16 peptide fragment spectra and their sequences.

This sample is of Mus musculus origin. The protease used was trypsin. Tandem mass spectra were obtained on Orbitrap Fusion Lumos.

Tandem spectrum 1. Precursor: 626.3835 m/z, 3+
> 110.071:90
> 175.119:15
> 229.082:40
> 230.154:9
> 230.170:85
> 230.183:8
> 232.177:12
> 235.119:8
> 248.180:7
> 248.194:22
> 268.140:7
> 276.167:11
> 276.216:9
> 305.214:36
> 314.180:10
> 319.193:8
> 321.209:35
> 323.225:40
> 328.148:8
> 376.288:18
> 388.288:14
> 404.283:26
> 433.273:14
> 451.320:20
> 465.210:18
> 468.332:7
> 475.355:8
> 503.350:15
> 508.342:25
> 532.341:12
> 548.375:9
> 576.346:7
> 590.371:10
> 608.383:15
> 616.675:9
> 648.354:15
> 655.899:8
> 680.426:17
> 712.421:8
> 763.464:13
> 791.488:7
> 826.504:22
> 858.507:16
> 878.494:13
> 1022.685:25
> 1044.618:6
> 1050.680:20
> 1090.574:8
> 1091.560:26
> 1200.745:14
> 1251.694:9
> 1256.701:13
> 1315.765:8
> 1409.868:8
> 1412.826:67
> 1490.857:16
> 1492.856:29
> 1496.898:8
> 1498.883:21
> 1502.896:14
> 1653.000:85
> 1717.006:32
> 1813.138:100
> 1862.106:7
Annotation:
305.21 whole tag
376.29 a1
404.28 b1
451.32 y1
468.33 b3²⁺
475.36 a2
503.35 b2
508.34 y2
680.43 y4
763.46 y5-CH4SO
878.49 y6-CH4SO
1022.69 a4
1050.68 b4
1409.87 y8-CH4SO
Likeliest peptide: [+304.2071]-VVK[+304.2071]DM[+15.9949]ATGK[+304.2071]
Match probability: 0.90
Competing matches: nothing close
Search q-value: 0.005 | Measured neutral mass: 1876.129 Da

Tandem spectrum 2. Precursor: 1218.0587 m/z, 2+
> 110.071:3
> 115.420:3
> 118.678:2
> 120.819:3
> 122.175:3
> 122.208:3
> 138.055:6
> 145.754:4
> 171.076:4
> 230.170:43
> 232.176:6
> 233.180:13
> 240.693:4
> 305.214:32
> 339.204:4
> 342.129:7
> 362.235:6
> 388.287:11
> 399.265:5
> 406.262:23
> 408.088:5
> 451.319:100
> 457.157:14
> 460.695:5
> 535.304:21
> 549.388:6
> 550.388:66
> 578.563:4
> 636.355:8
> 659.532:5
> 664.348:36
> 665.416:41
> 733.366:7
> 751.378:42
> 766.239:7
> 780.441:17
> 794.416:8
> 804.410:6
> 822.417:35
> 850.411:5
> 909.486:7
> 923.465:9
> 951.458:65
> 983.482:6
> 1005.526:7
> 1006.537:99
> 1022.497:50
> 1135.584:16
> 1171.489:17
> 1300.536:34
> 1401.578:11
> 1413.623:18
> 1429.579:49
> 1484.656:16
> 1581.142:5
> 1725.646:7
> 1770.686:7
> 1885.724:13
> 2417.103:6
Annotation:
305.21 whole tag
342.13 internal PED
406.26 b1
408.09 internal C[+45.9877]EE
451.32 y1
457.16 internal PEDD
535.30 b2
550.39 y2
636.36 a3
664.35 b3
665.42 y3
733.37 b4-H2O
751.38 b4
780.44 y4
794.42 a5
804.41 b5-H2O
822.42 b5
909.49 y5
923.47 a6
951.46 b6
1006.54 y6
1022.50 b7
1135.58 y7
1171.49 b8
1300.54 b9
1401.58 a10
1413.62 y9
1429.58 b10
1484.66 y10
1770.69 b13
1885.72 b14
Likeliest peptide: [+304.2071]-TEESAEAC[+45.9877]EEPEDDVK[+304.2071]
Match probability: 0.90
Competing matches: nothing close
From protein: ATP-dependent RNA helicase DDX18 (Ddx18, Q8K363) | Measured neutral mass: 2434.103 Da

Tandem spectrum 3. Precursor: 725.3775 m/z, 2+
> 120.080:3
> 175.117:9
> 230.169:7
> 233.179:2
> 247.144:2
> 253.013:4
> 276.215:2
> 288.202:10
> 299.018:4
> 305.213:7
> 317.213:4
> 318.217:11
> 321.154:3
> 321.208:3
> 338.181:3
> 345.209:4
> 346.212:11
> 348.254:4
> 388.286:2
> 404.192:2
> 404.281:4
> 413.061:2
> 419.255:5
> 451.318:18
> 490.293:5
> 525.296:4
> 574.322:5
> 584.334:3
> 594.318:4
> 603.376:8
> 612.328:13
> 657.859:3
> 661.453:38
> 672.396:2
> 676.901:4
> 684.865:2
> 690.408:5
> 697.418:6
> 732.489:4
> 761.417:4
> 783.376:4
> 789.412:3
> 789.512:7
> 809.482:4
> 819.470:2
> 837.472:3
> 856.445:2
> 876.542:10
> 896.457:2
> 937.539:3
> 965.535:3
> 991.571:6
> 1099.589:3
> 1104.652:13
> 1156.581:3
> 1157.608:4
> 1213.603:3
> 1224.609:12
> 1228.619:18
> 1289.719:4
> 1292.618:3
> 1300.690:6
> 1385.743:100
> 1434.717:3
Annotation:
120.08 immonium F
175.12 y1
305.21 whole tag
321.15 y2-NH3
338.18 y2
419.26 b1
490.29 b2
603.38 b3
672.40 b4-H2O
690.41 b4
783.38 y6-CH4SO
809.48 a5
819.47 b5-H2O
837.47 b5
896.46 y7-CH4SO
937.54 a6
965.54 b6
Likeliest peptide: [+304.2071]-NAISFQM[+15.9949]YR
Match probability: 0.90
Competing matches: nothing close
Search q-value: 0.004 | From protein: Enoyl-CoA delta isomerase 2 (Eci2, Q9WUR2) | Measured neutral mass: 1448.740 Da

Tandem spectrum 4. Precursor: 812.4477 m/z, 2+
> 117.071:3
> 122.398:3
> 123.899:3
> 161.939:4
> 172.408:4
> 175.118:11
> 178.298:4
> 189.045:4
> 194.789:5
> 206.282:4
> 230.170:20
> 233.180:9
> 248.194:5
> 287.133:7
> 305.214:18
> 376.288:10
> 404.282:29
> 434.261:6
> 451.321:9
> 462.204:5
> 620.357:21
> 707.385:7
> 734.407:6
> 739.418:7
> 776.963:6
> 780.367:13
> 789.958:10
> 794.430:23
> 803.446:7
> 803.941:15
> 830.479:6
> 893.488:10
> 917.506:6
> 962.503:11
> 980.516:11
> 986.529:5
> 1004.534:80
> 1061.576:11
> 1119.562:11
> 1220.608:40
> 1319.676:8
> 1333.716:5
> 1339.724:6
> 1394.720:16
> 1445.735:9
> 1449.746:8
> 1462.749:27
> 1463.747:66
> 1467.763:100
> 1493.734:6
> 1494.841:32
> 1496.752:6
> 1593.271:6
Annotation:
287.13 y2-NH3
305.21 whole tag
376.29 a1
404.28 b1
620.36 b3
707.39 b4
803.45 p-H2O²⁺
830.48 y7
893.49 b6
917.51 y8
962.50 b7-H2O
980.52 b7
986.53 y9-H2O
1004.53 y9
1061.58 b8-H2O
1119.56 y10
1220.61 y11
Likeliest peptide: [+304.2071]-VTDSSVSVQLRE
Match probability: 0.99
Competing matches: nothing close
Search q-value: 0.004 | From protein: F-box only protein 50 (Nccrp1, G3X9C2) | Measured neutral mass: 1622.881 Da

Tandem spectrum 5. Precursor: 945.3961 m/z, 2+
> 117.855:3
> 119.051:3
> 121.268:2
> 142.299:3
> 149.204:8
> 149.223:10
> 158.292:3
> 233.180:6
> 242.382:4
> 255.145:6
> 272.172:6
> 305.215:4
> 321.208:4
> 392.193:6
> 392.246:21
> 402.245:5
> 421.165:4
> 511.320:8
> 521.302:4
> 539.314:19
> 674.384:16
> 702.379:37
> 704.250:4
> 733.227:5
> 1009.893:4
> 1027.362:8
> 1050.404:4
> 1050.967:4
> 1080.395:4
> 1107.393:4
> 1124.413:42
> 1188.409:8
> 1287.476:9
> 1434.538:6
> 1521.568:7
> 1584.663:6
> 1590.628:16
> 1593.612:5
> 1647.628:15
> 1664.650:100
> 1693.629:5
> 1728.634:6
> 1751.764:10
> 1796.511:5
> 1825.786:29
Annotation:
255.15 y2-NH3
272.17 y2
305.22 whole tag
392.25 b1
421.17 y3
511.32 a2
521.30 b2-H2O
539.31 b2
674.38 a3
702.38 b3
733.23 y5
1027.36 y9-CH4SO
1124.41 y10-CH4SO
1188.41 y10
1287.48 y11-CH4SO
1434.54 y12-CH4SO
Likeliest peptide: [+304.2071]-SFYPGPGM[+15.9949]C[+45.9877]YC[+45.9877]PR
Match probability: 0.90
Competing matches: nothing close
Measured neutral mass: 1888.778 Da

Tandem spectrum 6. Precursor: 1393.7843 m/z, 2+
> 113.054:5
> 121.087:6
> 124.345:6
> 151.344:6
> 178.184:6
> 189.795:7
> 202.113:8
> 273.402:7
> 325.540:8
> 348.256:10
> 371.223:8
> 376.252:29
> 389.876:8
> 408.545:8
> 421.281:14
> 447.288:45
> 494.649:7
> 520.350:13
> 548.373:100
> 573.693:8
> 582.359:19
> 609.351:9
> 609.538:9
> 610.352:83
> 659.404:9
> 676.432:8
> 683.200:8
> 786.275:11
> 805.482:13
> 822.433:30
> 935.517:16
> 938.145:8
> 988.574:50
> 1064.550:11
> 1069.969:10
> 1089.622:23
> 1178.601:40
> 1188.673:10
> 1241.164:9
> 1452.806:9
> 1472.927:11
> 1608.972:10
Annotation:
348.26 a1
376.25 b1
421.28 internal PPLI
447.29 b2
520.35 internal PPLIV
548.37 y2
582.36 a3
610.35 b3
659.40 y3-NH3
676.43 y3
822.43 b5
935.52 b6
988.57 y6
1064.55 b7
1089.62 y7
1178.60 b8
1608.97 y12
Likeliest peptide: [+304.2071]-AAYPDLENPPLIVTPSQQPK[+304.2071]
Match probability: 0.99
Competing matches: nothing close
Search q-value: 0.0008 | From protein: Arginine--tRNA ligase, cytoplasmic (Rars1, Q9D0I9) | Measured neutral mass: 2785.554 Da

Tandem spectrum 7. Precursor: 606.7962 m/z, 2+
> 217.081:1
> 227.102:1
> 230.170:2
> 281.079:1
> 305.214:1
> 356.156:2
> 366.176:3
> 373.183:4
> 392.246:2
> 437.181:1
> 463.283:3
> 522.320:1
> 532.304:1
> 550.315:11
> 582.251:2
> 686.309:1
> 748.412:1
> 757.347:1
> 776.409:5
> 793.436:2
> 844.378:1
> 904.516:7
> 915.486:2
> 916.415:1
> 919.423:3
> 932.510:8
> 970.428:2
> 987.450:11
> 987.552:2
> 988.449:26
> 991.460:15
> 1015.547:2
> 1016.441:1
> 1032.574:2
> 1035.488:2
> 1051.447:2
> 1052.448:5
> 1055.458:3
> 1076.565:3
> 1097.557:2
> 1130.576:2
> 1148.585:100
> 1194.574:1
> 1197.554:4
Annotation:
217.08 y2-CH4SO
281.08 y2
305.21 whole tag
373.18 y3-CH4SO
392.25 b1
437.18 y3
463.28 b2
522.32 a3
532.30 b3-H2O
550.32 b3
686.31 y6-CH4SO
748.41 a5
757.35 y7-CH4SO
776.41 b5
904.52 a6
915.49 b6-NH3
932.51 b6
1015.55 b7-CH4SO
Likeliest peptide: [+304.2071]-SASPERM[+15.9949]D
Match probability: 0.90
Competing matches: nothing close
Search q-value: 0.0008 | From protein: Serine/arginine-rich splicing factor 7 (Srsf7, Q8BL97) | Measured neutral mass: 1211.578 Da

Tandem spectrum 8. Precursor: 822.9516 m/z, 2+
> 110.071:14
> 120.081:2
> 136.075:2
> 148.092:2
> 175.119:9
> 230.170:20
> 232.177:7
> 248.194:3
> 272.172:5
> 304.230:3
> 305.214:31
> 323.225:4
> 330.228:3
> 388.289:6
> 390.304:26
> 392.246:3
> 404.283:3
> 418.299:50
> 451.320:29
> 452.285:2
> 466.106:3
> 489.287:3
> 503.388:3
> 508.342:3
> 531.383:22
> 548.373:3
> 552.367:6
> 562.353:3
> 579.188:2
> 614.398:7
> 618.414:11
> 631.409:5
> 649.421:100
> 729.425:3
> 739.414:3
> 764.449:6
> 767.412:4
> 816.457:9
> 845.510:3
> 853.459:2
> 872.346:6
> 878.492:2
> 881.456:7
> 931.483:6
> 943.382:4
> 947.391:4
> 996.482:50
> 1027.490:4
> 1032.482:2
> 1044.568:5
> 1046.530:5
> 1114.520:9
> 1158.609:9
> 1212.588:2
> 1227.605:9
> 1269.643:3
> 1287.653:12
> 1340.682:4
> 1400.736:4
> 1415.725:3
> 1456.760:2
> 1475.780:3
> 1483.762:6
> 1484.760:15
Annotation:
305.21 whole tag
390.30 a1
418.30 b1
451.32 y1
466.11 internal SC[+45.9877]ND
503.39 a2
531.38 b2
552.37 y2
618.41 b3
631.41 y3-H2O
649.42 y3
739.41 a4
764.45 y4
767.41 b4
853.46 a5
878.49 y5
881.46 b5
996.48 b6
1027.49 y6
1114.52 y7
1227.61 y8
Likeliest peptide: [+304.2071]-ILSC[+45.9877]NDPTK[+304.2071]
Match probability: 0.90
Competing matches: nothing close
From protein: TBC1 domain family member 24 (Tbc1d24, Q3UUG6) | Measured neutral mass: 1643.889 Da

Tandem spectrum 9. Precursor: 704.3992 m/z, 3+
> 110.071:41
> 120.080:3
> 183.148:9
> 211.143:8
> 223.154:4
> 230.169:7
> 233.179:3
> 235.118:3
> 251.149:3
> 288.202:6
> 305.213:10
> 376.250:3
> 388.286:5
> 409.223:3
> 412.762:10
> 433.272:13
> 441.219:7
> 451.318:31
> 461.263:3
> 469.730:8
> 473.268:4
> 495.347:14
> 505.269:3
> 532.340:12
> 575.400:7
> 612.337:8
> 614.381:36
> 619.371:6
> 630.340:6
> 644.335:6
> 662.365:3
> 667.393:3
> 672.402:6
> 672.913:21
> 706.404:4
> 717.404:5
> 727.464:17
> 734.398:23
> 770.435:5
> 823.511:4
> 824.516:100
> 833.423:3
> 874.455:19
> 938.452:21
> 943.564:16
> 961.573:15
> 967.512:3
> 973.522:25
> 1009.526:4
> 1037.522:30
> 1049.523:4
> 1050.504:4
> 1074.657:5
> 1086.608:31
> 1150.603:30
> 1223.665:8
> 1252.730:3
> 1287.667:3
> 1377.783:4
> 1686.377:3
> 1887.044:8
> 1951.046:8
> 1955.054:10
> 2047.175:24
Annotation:
110.07 immonium H
183.15 internal PL-CO
211.14 internal PL
223.15 internal IH-CO
235.12 internal HP
251.15 internal IH
305.21 whole tag
412.76 y4²⁺
433.27 b1
451.32 y1
532.34 b2
614.38 y2
619.37 b3
644.34 b9²⁺
706.40 a4
727.46 y3
734.40 b4
824.52 y4
874.46 b6-CH4SO
938.45 b6
961.57 y5
973.52 b7-CH4SO
1009.53 a7
1037.52 b7
1074.66 y6
1086.61 b8-CH4SO
1150.60 b8
1223.67 b9-CH4SO
1287.67 b9
1377.78 y9
Likeliest peptide: [+304.2071]-QVSDM[+15.9949]GVIHPLYK[+304.2071]
Match probability: 0.99
Competing matches: nothing close
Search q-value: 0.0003 | From protein: Beta-sarcoglycan (Sgcb, P82349) | Measured neutral mass: 2110.176 Da

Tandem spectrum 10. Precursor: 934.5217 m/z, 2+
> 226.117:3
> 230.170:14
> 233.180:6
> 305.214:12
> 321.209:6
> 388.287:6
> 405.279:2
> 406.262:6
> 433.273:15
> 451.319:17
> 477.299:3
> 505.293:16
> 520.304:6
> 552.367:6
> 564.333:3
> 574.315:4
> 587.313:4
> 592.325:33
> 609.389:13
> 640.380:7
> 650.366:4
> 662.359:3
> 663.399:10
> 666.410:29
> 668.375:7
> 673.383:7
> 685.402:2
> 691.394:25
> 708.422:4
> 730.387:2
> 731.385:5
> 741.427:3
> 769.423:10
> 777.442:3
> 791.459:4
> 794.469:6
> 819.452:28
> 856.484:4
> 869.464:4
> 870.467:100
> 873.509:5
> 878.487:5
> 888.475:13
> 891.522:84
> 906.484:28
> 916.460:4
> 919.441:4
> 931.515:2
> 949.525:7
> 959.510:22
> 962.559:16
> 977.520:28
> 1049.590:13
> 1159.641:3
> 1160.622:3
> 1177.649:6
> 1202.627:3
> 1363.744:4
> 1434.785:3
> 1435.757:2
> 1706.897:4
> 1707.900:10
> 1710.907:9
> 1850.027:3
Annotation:
226.12 internal PQ
305.21 whole tag
406.26 a1
451.32 y1
477.30 a2
505.29 b2
552.37 y2
564.33 a3
574.32 b3-H2O
592.33 b3
609.39 y3
663.40 a4
666.41 y4
673.38 b4-H2O
691.39 b4
777.44 y5-NH3
791.46 a5
794.47 y5
819.45 b5
873.51 y6-H2O
878.49 a6
888.48 b6-H2O
891.52 y6
906.48 b6
949.53 a7
959.51 b7-H2O
962.56 y7
977.52 b7
1049.59 y8
1159.64 y9-H2O
1160.62 y9-NH3
1177.65 y9
1202.63 b9
1363.74 y11
1434.79 y12
Likeliest peptide: [+304.2071]-EASVQSAPQGGTK[+304.2071]
Match probability: 0.99
Competing matches: nothing close
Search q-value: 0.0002 | Measured neutral mass: 1867.029 Da

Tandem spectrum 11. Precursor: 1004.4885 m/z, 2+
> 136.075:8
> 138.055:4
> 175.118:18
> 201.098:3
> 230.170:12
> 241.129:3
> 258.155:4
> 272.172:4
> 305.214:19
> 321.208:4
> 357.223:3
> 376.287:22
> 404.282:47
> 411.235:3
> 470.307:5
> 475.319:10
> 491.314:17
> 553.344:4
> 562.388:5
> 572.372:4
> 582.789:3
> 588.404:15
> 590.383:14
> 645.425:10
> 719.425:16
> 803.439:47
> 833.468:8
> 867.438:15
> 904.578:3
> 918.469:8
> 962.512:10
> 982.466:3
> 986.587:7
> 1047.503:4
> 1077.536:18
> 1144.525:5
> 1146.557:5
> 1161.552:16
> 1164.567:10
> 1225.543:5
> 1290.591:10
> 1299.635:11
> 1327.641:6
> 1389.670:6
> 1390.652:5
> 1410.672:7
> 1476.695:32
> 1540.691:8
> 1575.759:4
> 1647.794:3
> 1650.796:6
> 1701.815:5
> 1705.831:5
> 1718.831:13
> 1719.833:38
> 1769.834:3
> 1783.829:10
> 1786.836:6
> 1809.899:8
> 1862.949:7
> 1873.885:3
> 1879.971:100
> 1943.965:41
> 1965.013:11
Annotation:
136.08 immonium Y
175.12 y1
258.16 y2-CH4SO
305.21 whole tag
357.22 y3-CH4SO
376.29 a1
404.28 b1
470.31 y4-CH4SO
491.31 b2
562.39 a3
572.37 b3-H2O
590.38 b3
719.43 b4
833.47 b5
867.44 y7-CH4SO
962.51 b6
982.47 y8-CH4SO
1077.54 b7
1146.56 b8-H2O
1164.57 b8
1225.54 y10-CH4SO
1299.64 a9
1327.64 b9
1410.67 b10-CH4SO
1540.69 y13-CH4SO
Likeliest peptide: [+304.2071]-VSVENEDSYM[+15.9949]LVM[+15.9949]R
Match probability: 0.99
Competing matches: nothing close
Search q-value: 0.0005 | From protein: Phosphatidylinositol 5-phosphate 4-kinase type-2 gamma (Pip4k2c, Q91XU3) | Measured neutral mass: 2006.962 Da

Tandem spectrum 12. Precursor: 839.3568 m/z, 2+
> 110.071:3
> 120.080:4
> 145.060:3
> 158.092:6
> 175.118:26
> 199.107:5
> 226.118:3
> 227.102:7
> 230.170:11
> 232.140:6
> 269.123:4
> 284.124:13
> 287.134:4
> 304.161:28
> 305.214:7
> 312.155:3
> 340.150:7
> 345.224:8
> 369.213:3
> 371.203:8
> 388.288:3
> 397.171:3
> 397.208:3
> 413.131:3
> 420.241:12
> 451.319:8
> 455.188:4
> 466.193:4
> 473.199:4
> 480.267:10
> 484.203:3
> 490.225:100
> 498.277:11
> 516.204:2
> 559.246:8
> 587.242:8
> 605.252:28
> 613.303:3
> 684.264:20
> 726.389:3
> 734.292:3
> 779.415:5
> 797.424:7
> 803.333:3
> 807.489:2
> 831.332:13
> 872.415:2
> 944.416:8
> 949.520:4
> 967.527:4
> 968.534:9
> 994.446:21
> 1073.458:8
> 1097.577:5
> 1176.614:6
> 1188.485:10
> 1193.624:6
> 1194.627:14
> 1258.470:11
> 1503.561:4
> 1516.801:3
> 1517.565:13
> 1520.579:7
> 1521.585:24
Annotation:
120.08 immonium F
158.09 y1-NH3
175.12 y1
287.13 y2-NH3
304.16 y2
305.21 whole tag
420.24 b1
473.20 y4-NH3
490.23 y4
587.24 y5-H2O
605.25 y5
684.26 b3
734.29 y6
803.33 a4
831.33 b4
944.42 b5
994.45 y8
1073.46 b6
1188.49 b7
1258.47 y10
Likeliest peptide: [+304.2071]-DC[+45.9877]DFLEDGEER
Match probability: 0.90
Competing matches: nothing close
From protein: Neutrophilic granule protein (Ngp, O08692) | Measured neutral mass: 1676.699 Da

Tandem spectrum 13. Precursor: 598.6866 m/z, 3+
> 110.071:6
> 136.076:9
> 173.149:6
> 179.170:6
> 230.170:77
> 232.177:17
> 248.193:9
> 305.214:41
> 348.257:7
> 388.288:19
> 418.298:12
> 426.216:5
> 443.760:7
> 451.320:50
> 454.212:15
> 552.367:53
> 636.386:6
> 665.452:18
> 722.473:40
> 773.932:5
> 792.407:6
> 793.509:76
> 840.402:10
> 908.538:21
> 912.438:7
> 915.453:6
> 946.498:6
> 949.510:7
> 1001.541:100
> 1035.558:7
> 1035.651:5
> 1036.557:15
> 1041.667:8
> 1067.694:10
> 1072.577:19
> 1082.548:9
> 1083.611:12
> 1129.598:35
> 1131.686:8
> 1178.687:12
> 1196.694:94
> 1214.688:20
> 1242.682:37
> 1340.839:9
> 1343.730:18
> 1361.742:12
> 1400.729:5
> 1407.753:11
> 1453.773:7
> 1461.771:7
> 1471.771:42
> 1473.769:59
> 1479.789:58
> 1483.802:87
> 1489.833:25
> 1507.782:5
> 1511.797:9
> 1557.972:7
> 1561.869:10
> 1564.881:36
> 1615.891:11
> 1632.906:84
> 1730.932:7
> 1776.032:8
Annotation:
305.21 whole tag
426.22 a1
443.76 b2²⁺
451.32 y1
454.21 b1
552.37 y2
665.45 y3
722.47 y4
793.51 y5
908.54 y6
1001.54 b3
1072.58 b4
1129.60 b5
1214.69 a6
1242.68 b6
1340.84 y7
1343.73 b7
Likeliest peptide: [+304.2071]-C[+45.9877]K[+304.2071]DAGLTK[+304.2071]
Match probability: 0.90
Competing matches: nothing close
From protein: Aldo-keto reductase family 1 member C21 (Akr1c21, Q91WR5) | Measured neutral mass: 1793.038 Da

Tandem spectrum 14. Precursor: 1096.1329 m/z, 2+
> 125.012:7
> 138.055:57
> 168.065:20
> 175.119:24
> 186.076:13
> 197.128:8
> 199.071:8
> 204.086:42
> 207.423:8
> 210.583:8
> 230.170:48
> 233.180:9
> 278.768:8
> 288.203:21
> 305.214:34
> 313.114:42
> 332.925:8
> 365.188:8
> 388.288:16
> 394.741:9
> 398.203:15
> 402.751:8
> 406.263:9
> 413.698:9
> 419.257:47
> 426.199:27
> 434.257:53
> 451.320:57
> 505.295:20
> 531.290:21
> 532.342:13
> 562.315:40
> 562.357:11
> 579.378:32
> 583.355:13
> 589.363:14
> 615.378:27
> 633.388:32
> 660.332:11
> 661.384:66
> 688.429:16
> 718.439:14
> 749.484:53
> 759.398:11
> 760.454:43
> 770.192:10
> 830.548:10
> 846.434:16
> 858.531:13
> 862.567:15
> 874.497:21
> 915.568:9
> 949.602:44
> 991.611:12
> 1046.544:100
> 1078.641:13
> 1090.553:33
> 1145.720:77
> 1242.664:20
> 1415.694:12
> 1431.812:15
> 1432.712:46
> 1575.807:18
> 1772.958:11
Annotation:
197.13 internal PV
305.21 whole tag
406.26 a1
434.26 b1
451.32 y1
505.30 b2
562.32 b3
562.36 y2-NH3
579.38 y2
633.39 a4
661.38 b4
749.48 y4
760.45 b5
862.57 y5
874.50 b6
949.60 y6
1046.54 b8
1145.72 y8
1242.66 b10
1431.81 y11
Likeliest peptide: [+304.2071]-EAGVVNGDPVSLGIQK[+304.2071]
Match probability: 0.99
Competing matches: nothing close
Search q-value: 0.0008 | Measured neutral mass: 2190.251 Da

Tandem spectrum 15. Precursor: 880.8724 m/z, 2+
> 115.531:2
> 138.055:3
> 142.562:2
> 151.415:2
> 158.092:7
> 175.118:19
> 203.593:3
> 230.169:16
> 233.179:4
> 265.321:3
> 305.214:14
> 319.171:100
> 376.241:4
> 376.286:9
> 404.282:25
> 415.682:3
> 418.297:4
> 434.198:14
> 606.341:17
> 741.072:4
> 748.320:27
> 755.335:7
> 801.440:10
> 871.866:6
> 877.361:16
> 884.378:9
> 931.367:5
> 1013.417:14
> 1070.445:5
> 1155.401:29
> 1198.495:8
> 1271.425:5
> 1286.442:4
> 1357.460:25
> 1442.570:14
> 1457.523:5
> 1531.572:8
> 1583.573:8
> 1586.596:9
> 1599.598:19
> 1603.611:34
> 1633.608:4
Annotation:
158.09 y1-NH3
175.12 y1
305.21 whole tag
319.17 y3
376.29 a1
404.28 b1
434.20 y4
606.34 b3
748.32 y7
755.34 b4
871.87 p-H2O²⁺
877.36 y8
884.38 b5
1013.42 b6
1070.45 b7
1155.40 y10
1198.50 b8
1357.46 y12
1442.57 b10
Likeliest peptide: [+304.2071]-VSDC[+45.9877]EEGQEDGSR
Match probability: 0.90
Competing matches: nothing close
From protein: Gene model 561, (NCBI) (Smim26, Q3V460) | Measured neutral mass: 1759.730 Da

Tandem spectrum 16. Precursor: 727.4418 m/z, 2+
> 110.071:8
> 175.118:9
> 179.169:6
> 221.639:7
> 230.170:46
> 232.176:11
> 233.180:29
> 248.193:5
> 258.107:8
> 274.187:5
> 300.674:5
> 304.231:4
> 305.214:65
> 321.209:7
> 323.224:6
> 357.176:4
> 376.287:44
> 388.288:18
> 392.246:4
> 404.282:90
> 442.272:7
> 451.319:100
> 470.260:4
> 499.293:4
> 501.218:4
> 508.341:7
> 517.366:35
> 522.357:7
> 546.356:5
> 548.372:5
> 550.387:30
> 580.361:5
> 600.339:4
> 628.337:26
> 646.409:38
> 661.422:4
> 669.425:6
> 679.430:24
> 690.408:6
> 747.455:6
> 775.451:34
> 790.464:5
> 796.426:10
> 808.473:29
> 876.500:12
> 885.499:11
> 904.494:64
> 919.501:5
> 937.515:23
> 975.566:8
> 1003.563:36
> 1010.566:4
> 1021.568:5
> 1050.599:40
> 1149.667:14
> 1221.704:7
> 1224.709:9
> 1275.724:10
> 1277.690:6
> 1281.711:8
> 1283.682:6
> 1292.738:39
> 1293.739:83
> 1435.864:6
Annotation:
305.21 whole tag
376.29 a1
404.28 b1
451.32 y1
501.22 internal LEEE
517.37 b2
550.39 y2
646.41 b3
661.42 y3-H2O
679.43 y3
747.46 a4
775.45 b4
790.46 y4-H2O
808.47 y4
876.50 a5
904.49 b5
919.50 y5-H2O
937.52 y5
975.57 a6
1003.56 b6
1050.60 y6
Likeliest peptide: [+304.2071]-VLEEEVK[+304.2071]
Match probability: 0.99
Competing matches: nothing close
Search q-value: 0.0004 | From protein: Rho GTPase-activating protein 25 (Arhgap25, Q8BYW1) | Measured neutral mass: 1452.869 Da